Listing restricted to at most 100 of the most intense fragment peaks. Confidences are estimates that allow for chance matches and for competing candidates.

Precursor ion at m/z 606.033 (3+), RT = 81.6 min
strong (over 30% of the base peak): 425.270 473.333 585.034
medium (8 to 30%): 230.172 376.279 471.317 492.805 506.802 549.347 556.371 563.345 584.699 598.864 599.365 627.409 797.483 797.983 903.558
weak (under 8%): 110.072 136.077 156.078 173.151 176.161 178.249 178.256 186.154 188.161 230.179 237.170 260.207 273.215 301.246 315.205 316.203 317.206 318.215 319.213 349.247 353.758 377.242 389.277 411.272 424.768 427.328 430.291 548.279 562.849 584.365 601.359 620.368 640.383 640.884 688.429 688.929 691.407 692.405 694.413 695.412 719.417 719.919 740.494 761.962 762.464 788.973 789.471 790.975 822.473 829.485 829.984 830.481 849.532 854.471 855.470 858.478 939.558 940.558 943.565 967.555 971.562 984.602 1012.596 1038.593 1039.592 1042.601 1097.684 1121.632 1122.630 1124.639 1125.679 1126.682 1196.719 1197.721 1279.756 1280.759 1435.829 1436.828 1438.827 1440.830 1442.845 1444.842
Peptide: (+229.16)-FK(+229.16)DYIAM(+15.99)PK(+229.16) (prob. 99%)
Formula: C77[13C]12H141N14[15N]3O20S
Monoisotopic mass: 1815.0573 Da
Backbone bonds with an ion: 7 of 8
Organism: Desulfitobacterium hafniense
Neutral mass: 1815.077 Da
Annotation:
m/z 136.077: Y immonium
m/z 230.172: cleaved tag
m/z 237.170: y2++
m/z 349.247: a1
m/z 376.279: y1
m/z 377.242: b1
m/z 425.270: b3++
m/z 473.333: y2
m/z 506.802: b4++
m/z 556.371: y3-CH4SO
m/z 563.345: b5++
m/z 584.699: p-CH4SO+++
m/z 598.864: b6++
m/z 599.365: b6++ M+1
m/z 620.368: y3
m/z 627.409: y4-CH4SO
m/z 691.407: y4
m/z 740.494: y5-CH4SO
m/z 849.532: b3
m/z 903.558: y6-CH4SO
m/z 967.555: y6
m/z 984.602: a4
m/z 1012.596: b4
m/z 1097.684: a5
m/z 1125.679: b5
m/z 1126.682: b5 M+1
m/z 1196.719: b6
m/z 1197.721: b6 M+1
m/z 1279.756: b7-CH4SO
m/z 1280.759: b7-CH4SO M+1

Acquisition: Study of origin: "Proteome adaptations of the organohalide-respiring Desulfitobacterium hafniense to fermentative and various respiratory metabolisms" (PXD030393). The origin of the sample is Desulfitobacterium hafniense DCB-2. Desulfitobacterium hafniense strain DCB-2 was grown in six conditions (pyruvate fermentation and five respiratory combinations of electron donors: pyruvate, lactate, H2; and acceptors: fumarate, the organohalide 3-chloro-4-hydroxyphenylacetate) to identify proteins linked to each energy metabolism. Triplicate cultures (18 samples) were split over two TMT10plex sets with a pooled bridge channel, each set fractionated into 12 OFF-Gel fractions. Conditions of this sample: strain: DCB-2; material: cells; extract: OFF-Gel peptide fraction; fraction: 11. Peptides were produced with trypsin as the protease. How were the spectra acquired? On Orbitrap Fusion Lumos, using HCD.